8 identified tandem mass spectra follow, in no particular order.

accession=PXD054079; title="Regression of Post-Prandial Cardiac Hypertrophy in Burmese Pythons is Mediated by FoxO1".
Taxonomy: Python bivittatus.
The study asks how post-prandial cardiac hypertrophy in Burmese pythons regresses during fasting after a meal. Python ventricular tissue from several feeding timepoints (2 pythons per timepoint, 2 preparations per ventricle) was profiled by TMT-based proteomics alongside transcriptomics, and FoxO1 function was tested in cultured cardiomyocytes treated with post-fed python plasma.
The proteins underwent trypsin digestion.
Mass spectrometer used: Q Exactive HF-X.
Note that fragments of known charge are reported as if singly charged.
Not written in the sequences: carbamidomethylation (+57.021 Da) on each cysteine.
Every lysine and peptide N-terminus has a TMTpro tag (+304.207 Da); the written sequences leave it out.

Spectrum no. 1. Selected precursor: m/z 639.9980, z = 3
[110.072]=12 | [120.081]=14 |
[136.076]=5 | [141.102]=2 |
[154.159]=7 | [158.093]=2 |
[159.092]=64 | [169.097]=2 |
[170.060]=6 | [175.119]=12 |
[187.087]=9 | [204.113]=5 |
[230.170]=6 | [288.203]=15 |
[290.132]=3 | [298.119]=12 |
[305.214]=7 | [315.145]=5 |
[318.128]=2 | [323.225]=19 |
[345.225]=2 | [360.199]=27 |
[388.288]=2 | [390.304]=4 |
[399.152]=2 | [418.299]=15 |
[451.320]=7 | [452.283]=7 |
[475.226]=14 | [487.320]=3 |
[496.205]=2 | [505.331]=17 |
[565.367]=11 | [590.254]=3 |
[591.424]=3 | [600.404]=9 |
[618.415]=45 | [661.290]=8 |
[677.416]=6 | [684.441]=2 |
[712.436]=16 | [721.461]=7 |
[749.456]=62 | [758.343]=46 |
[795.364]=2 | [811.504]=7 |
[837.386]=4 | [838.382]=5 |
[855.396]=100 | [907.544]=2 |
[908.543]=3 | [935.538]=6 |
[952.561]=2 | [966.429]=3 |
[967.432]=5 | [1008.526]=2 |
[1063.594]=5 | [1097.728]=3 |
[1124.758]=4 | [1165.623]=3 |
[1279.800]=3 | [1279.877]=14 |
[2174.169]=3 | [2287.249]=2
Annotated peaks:
- 175.119: y1 +R
- 360.199: y4 +GGA
- 475.226: y5 +D
- 590.254: y6 +D
- 661.290: y7 +A
- 758.343: y8 +P
- 855.396: y9 +P
- 418.299: b1 +I
- 505.331: b2 +S
- 618.415: b3 +L
- 749.456: b4 +M
- 935.538: b5 +W
- 1063.594: b6 +Q
- 158.093: y1-NH3
- 837.386: y9-H2O
- 966.429: y10-NH3
- 487.320: b2-H2O
- 600.404: b3-H2O
- 390.304: a1
- 721.461: a4
- 907.544: a5
- 141.102: internal PA-CO
- 169.097: internal PA
- 290.132: internal MW-CO
- 315.145: internal WQ
- 318.128: internal MW
- 399.152: internal PADD
- 496.205: internal PPADD
- 159.092: W immonium
- 305.214: cleaved tag
Peptide matches:
#1 ISLMWQPPADDGGAR, probability 0.99
Calculated mass: 1916.9739 Da

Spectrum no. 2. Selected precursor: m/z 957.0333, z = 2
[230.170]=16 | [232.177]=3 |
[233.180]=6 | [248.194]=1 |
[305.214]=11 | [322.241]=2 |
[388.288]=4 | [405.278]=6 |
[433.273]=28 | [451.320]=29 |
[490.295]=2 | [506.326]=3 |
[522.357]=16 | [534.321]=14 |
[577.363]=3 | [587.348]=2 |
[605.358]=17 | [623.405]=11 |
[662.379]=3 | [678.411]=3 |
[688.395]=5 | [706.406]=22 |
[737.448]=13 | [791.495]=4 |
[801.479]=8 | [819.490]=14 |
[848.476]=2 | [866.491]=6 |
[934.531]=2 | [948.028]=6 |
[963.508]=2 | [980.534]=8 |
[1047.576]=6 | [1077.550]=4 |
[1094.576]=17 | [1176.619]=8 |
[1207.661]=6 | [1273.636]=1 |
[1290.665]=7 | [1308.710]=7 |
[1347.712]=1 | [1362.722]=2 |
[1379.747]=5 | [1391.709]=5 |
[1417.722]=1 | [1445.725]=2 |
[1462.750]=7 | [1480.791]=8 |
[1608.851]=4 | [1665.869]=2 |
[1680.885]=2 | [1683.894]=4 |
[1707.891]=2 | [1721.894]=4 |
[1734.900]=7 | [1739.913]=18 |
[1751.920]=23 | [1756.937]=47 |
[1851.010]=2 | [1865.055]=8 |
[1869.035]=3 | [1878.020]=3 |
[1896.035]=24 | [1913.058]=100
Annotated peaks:
- 451.320: y1 +K
- 522.357: y2 +A
- 623.405: y3 +T
- 737.448: y4 +N
- 866.491: y5 +E
- 980.534: y6 +N
- 1094.576: y7 +N
- 1207.661: y8 +I
- 1308.710: y9 +T
- 1379.747: y10 +A
- 1480.791: y11 +T
- 433.273: b1 +Q
- 534.321: b2 +T
- 605.358: b3 +A
- 706.406: b4 +T
- 819.490: b5 +I
- 1047.576: b7 +NN
- 1176.619: b8 +E
- 1290.665: b9 +N
- 1391.709: b10 +T
- 1462.750: b11 +A
- 848.476: y5-H2O
- 963.508: y6-NH3
- 1077.550: y7-NH3
- 1362.722: y10-NH3
- 587.348: b3-H2O
- 688.395: b4-H2O
- 801.479: b5-H2O
- 1273.636: b9-NH3
- 1445.725: b11-NH3
- 405.278: a1
- 506.326: a2
- 577.363: a3
- 678.411: a4
- 791.495: a5
- 948.028: parent-H2O++
- 1913.058: parent
- 305.214: cleaved tag
Peptide matches:
#1 QTATINNENTAK, probability 0.99
Calculated mass: 1912.0511 Da

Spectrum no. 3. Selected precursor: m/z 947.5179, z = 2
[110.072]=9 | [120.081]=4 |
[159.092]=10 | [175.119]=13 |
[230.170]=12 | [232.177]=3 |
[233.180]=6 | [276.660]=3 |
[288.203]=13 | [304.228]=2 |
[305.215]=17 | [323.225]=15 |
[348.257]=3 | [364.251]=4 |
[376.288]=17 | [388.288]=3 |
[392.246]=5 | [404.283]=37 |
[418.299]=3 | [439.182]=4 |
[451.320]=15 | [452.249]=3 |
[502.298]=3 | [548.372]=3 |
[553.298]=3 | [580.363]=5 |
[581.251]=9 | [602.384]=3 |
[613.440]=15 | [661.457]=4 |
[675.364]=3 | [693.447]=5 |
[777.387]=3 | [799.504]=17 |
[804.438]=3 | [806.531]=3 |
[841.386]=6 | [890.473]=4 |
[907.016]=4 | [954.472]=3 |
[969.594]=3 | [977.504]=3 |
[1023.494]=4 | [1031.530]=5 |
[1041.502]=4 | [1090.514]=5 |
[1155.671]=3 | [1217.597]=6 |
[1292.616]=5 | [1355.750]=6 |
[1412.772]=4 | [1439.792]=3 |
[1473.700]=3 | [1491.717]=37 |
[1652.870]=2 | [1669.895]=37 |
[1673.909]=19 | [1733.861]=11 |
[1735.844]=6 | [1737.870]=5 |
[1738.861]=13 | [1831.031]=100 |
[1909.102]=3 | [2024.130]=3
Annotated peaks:
- 175.119: y1 +R
- 288.203: y2 +L
- 613.440: y5 +VIL
- 799.504: y7 +AD
- 1155.671: y10 +QID
- 1355.750: y12 +AE
- 392.246: b1 +S
- 675.364: b4-CH4SO
- 1031.530: b7-CH4SO
- 1217.597: b9-CH4SO
- 364.251: a1
- 305.215: cleaved tag
Peptide matches:
#1 SM[Oxidation]AEQIDADVILLR, probability 0.90
Calculated mass: 1893.0202 Da

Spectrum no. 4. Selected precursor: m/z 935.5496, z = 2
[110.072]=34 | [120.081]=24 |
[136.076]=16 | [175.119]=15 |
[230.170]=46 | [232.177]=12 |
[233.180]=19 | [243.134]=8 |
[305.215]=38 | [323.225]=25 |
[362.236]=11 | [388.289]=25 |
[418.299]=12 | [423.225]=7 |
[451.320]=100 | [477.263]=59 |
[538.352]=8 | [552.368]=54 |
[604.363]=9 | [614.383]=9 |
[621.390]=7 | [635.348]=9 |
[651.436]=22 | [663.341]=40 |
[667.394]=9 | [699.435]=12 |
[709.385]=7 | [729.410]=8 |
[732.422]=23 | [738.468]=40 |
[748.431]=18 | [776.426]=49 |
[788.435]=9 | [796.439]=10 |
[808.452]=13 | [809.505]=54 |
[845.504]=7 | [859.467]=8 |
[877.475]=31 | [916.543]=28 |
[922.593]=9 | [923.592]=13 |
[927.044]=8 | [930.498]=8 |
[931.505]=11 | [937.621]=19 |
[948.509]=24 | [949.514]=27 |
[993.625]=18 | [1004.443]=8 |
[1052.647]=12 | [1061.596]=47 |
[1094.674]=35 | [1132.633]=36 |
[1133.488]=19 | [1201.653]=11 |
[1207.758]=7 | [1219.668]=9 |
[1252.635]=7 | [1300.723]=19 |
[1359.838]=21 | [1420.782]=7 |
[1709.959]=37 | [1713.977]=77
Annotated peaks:
- 451.320: y1 +K
- 552.368: y2 +T
- 651.436: y3 +V
- 738.468: y4 +S
- 809.505: y5 +A
- 922.593: y6 +I
- 993.625: y7 +A
- 1094.674: y8 +T
- 1207.758: y9 +I
- 362.236: b1 +G
- 477.263: b2 +D
- 663.341: b3 +W
- 776.426: b4 +I
- 877.475: b5 +T
- 948.509: b6 +A
- 1061.596: b7 +I
- 1132.633: b8 +A
- 1219.668: b9 +S
- 859.467: b5-H2O
- 930.498: b6-H2O
- 1201.653: b9-H2O
- 1300.723: b10-H2O
- 635.348: a3
- 748.431: a4
- 927.044: parent-NH3++
- 305.215: cleaved tag
- 949.514: b6 isotope
Peptide matches:
#1 GDWITAIASVTK, probability 0.99
Calculated mass: 1869.0857 Da

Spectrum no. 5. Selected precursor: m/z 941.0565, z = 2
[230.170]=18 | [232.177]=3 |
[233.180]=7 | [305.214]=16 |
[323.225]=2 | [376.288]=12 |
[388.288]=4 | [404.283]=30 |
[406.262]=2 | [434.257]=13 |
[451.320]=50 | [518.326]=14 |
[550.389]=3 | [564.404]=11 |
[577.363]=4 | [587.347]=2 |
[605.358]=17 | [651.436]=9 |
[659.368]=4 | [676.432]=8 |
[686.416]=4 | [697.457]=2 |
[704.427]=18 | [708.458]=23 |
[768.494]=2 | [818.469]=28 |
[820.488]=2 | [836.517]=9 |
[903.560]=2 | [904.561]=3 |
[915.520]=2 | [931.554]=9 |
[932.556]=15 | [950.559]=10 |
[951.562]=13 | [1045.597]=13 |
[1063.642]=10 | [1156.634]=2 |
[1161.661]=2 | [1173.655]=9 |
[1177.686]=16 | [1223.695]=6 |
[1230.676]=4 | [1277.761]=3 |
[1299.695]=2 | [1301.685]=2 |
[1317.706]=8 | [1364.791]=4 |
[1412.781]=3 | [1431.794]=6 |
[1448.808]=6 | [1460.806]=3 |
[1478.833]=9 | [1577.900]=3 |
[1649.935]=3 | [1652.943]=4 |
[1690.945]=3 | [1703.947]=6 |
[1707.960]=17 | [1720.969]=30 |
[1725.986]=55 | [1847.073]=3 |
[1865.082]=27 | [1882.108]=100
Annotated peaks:
- 451.320: y1 +K
- 564.404: y2 +I
- 651.436: y3 +S
- 708.458: y4 +G
- 836.517: y5 +Q
- 950.559: y6 +N
- 1063.642: y7 +I
- 1177.686: y8 +N
- 404.283: b1 +V
- 518.326: b2 +N
- 605.358: b3 +S
- 704.427: b4 +V
- 818.469: b5 +N
- 931.554: b6 +I
- 1045.597: b7 +N
- 1173.655: b8 +Q
- 1230.676: b9 +G
- 1317.706: b10 +S
- 1460.806: y11-NH3
- 587.347: b3-H2O
- 686.416: b4-H2O
- 1156.634: b8-NH3
- 1299.695: b10-H2O
- 1412.781: b11-H2O
- 376.288: a1
- 577.363: a3
- 676.432: a4
- 903.560: a6
- 305.214: cleaved tag
Peptide matches:
#1 VNSVNINQGSIK, probability 0.99
Calculated mass: 1880.0977 Da

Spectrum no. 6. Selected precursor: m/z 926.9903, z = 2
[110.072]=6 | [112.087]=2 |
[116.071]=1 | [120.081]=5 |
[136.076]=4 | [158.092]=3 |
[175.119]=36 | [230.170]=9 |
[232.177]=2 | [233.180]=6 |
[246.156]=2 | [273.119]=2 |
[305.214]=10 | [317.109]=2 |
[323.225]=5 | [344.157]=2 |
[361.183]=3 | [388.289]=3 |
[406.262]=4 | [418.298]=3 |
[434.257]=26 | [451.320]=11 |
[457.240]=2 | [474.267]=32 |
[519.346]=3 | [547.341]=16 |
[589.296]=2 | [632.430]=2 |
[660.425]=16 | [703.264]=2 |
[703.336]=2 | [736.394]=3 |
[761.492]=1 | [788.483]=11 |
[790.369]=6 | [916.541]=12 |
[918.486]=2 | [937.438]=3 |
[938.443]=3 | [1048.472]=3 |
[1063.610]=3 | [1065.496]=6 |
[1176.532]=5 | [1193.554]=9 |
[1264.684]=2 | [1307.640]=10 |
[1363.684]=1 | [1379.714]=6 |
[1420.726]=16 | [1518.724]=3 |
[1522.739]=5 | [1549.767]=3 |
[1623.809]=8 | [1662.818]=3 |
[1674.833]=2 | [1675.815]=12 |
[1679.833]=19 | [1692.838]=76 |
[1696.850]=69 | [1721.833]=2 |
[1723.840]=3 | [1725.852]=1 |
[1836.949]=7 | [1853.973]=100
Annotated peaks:
- 175.119: y1 +R
- 361.183: y3 +AD
- 474.267: y4 +I
- 589.296: y5 +D
- 703.336: y6 +N
- 790.369: y7 +S
- 937.438: y8 +F
- 1065.496: y9 +Q
- 1193.554: y10 +Q
- 434.257: b1 +E
- 547.341: b2 +L
- 660.425: b3 +L
- 788.483: b4 +Q
- 916.541: b5 +Q
- 1063.610: b6 +F
- 1264.684: b8 +SN
- 1379.714: b9 +D
- 158.092: y1-NH3
- 273.119: y2-NH3
- 344.157: y3-NH3
- 457.240: y4-NH3
- 1048.472: y9-NH3
- 1176.532: y10-NH3
- 406.262: a1
- 519.346: a2
- 632.430: a3
- 317.109: internal SND
- 112.087: R-NH3 immonium
- 120.081: F immonium
- 305.214: cleaved tag
- 938.443: y8 isotope
Peptide matches:
#1 ELLQQFSNDIADR, probability 0.99
Calculated mass: 1851.9651 Da

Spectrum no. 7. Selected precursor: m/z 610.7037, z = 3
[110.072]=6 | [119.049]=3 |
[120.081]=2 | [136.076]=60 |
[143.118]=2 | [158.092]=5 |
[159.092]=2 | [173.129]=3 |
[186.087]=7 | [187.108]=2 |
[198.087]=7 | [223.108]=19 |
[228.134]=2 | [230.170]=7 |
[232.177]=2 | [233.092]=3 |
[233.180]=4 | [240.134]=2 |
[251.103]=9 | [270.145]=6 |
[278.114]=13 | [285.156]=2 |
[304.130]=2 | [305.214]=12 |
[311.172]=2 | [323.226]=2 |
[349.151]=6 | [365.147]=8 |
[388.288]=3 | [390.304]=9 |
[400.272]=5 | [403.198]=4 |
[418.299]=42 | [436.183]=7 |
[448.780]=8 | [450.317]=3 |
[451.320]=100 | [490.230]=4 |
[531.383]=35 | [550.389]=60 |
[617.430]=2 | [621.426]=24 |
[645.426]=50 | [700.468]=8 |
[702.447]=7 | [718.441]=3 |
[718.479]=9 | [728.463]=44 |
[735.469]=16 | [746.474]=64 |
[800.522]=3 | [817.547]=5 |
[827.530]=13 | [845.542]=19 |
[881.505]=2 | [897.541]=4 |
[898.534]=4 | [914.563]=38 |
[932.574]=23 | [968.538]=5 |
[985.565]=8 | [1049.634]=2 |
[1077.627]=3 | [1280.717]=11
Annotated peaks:
- 451.320: y1 +K
- 550.389: y2 +V
- 621.426: y3 +A
- 735.469: y4 +N
- 898.534: y5 +Y
- 985.565: y6 +S
- 418.299: b1 +I
- 531.383: b2 +L
- 645.426: b3 +N
- 746.474: b4 +T
- 845.542: b5 +V
- 932.574: b6 +S
- 1280.717: b9 +YNA
- 718.441: y4-NH3
- 881.505: y5-NH3
- 968.538: y6-NH3
- 728.463: b4-H2O
- 827.530: b5-H2O
- 914.563: b6-H2O
- 1077.627: b7-H2O
- 390.304: a1
- 617.430: a3
- 718.479: a4
- 817.547: a5
- 158.092: internal NA-CO
- 186.087: internal NA
- 187.108: internal VS
- 223.108: internal SY-CO
- 228.134: internal LN
- 233.092: internal SY-H2O
- 251.103: internal SY
- 278.114: internal YN
- 285.156: internal NAV
- 349.151: internal YNA
- 365.147: internal SYN
- 436.183: internal SYNA
- 136.076: Y immonium
- 305.214: cleaved tag
Peptide matches:
#1 ILNTVSYNAVK, probability 0.99
Calculated mass: 1829.0908 Da

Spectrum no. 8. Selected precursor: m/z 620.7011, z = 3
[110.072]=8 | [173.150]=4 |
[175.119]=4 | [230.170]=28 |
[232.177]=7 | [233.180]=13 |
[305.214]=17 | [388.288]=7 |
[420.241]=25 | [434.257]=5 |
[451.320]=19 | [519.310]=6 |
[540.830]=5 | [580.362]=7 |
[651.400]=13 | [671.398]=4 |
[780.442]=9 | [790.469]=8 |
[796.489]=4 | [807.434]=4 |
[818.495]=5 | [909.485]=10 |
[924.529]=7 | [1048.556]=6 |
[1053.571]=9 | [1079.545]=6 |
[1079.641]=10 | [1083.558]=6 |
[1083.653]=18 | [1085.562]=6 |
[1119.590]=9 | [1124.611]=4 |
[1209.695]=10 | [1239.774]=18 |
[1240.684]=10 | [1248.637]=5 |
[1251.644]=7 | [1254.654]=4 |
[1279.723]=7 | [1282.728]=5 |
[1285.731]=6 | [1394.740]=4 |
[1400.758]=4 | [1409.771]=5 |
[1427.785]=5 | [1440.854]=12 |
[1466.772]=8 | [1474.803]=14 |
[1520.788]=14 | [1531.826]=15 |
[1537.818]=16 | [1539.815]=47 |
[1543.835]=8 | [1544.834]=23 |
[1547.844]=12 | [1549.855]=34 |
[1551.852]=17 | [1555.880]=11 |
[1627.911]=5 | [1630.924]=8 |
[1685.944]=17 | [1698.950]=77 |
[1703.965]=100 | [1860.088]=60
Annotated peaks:
- 451.320: y1 +K
- 580.362: y2 +E
- 651.400: y3 +A
- 780.442: y4 +E
- 909.485: y5 +E
- 671.398: y6++ +K
- 1440.854: y7 +V
- 420.241: b1 +D
- 519.310: b2 +V
- 540.830: b4++ +KE
- 1209.695: b5 +E
- 1409.771: b7 +AE
- 1860.088: parent
- 305.214: cleaved tag
Peptide matches:
#1 DVKEEAEK, probability 0.90
Calculated mass: 1859.0822 Da